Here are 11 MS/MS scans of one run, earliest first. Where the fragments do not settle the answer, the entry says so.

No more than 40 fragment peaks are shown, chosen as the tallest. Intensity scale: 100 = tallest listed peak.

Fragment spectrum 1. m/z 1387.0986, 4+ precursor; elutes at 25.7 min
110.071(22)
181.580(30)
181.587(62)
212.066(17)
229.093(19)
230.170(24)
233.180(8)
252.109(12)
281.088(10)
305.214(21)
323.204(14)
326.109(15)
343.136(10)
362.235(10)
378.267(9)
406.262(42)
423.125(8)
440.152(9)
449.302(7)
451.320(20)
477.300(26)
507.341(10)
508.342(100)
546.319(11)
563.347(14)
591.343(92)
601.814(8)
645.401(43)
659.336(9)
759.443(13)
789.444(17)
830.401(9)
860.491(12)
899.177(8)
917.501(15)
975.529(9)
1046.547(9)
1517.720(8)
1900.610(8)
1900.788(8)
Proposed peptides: unidentified

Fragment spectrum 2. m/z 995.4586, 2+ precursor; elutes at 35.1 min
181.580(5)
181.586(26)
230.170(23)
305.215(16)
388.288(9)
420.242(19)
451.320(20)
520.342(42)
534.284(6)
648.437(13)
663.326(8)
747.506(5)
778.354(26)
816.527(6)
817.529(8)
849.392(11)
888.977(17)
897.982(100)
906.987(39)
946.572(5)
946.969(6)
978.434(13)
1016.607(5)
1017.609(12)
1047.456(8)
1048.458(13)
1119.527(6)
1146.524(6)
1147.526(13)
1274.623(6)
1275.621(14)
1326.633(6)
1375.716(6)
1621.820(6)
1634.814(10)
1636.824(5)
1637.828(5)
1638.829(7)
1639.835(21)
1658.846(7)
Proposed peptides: none found

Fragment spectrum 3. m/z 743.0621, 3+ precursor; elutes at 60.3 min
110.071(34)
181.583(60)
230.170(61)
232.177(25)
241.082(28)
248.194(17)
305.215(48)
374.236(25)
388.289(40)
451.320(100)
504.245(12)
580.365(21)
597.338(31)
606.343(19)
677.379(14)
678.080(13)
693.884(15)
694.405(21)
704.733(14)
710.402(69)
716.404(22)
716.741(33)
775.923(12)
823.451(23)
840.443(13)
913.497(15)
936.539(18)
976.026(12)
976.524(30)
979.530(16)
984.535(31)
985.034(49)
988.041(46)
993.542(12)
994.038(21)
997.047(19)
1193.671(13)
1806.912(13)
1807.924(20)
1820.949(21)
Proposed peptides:
* [TMTpro]-S[Phospho]K[TMTpro]EEEIENEK[TMTpro] | 0.95
Theoretical neutral mass: 2226.1602 Da | Matched intensity: 32%
Peak assignments: 451.320 [y1] | 710.402 [parent-H3PO4+++] | 305.215 [whole tag] | 597.338 [b5-H3PO4++] | 823.451 [y4] | 694.405 [y3] | 580.365 [y2] | 936.539 [y5] | 677.379 [y3-NH3] | 1193.671 [b5-H3PO4]

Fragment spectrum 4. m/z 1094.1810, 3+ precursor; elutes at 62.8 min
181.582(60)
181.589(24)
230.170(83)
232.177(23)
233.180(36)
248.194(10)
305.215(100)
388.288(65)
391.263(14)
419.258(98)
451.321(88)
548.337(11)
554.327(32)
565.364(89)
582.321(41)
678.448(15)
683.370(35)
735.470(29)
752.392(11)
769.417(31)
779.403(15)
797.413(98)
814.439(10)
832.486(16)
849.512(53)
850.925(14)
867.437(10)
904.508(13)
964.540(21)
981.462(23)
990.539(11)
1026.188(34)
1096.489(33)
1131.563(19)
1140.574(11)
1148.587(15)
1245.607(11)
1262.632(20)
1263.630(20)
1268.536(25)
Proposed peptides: no peptide assigned

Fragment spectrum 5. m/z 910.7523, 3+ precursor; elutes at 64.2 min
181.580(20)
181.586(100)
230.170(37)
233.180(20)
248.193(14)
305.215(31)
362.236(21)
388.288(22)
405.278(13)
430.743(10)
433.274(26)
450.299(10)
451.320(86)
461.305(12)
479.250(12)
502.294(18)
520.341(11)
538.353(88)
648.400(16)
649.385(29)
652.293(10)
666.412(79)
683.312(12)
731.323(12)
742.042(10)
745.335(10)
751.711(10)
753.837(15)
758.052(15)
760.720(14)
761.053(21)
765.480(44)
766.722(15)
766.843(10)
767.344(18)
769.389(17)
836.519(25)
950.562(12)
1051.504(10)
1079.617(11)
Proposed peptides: unidentified

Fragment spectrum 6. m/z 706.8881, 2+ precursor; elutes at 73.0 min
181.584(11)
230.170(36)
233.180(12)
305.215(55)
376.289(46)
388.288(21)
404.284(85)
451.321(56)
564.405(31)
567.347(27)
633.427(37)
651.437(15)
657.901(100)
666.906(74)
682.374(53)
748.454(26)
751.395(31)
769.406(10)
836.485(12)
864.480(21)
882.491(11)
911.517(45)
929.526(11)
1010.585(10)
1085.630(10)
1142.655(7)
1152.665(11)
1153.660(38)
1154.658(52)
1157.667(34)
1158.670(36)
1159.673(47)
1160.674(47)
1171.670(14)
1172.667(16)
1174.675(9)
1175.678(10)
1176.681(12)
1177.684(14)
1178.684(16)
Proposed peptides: no confident match

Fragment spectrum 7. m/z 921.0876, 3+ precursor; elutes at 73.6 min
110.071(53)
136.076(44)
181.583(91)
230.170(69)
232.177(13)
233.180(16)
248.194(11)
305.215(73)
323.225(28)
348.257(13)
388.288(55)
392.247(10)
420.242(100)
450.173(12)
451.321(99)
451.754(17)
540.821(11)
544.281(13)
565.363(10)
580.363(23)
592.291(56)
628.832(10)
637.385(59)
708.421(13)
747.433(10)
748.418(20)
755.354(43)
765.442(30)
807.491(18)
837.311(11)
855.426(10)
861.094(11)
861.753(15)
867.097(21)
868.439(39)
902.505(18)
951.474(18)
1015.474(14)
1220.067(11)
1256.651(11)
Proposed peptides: not identified

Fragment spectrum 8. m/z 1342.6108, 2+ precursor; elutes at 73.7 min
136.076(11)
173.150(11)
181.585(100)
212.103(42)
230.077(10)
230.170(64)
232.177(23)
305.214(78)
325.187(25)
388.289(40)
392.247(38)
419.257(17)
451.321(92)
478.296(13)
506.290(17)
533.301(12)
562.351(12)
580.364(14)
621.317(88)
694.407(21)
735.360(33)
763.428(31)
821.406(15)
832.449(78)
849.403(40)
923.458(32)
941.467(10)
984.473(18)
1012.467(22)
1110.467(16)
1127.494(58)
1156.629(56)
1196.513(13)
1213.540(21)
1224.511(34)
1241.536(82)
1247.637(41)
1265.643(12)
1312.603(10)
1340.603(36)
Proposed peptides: no peptide assigned

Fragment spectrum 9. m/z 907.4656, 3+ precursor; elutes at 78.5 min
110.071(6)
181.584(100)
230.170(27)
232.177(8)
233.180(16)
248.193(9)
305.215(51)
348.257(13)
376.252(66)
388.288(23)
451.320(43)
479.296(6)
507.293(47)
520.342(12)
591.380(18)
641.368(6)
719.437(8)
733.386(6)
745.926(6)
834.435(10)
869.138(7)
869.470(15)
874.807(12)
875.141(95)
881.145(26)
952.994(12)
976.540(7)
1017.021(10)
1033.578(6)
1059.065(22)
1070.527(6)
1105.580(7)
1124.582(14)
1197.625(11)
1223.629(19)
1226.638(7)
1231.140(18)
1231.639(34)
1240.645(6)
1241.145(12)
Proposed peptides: not identified

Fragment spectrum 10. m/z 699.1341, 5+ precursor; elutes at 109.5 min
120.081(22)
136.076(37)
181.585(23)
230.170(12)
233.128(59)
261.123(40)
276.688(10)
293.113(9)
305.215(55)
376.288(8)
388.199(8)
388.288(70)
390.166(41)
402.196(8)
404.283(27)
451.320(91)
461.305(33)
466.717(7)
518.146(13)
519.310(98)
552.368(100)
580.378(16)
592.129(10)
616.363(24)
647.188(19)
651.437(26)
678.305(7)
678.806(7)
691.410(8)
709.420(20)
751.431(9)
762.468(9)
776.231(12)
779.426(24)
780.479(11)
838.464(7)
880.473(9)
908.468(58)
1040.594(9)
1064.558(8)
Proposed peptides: no reliable match

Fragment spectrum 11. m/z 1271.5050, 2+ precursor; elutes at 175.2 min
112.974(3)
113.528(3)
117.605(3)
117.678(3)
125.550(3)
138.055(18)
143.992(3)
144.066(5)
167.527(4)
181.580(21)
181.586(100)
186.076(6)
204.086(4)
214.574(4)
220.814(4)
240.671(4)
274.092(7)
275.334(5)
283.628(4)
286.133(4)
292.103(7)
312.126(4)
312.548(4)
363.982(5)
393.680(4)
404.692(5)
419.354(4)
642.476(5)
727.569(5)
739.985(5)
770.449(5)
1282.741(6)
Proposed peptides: unknown

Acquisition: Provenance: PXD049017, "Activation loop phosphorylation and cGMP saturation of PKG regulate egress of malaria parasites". Organism: Plasmodium falciparum 3D7. The study examines how stimulation loop phosphorylation (T695) and cGMP binding regulate the Plasmodium falciparum cGMP-dependent protein kinase PKG during egress. Schizonts from a PKG-GFP control line and rapamycin-treated T695A and T695E mutant lines were synchronised with compound 2, released for 15 minutes, and profiled by TMTpro 18-plex phosphoproteomics. All conditions are mixed in each run. Sample conditions: strain: 3D7; material: schizonts; treatment: compound 2 for 2 h then washout for 15 min; extract: phosphopeptides (SMOAC TiO2 and Fe-NTA), high pH reversed-phase fraction; tmt mix: PKG-GFP control, pkg T695A and pkg T695E lines (rapamycin treated), 3 biological x 2 technical replicates; fraction: 4. Digestion was done with trypsin. Acquisition: HCD on Orbitrap Eclipse.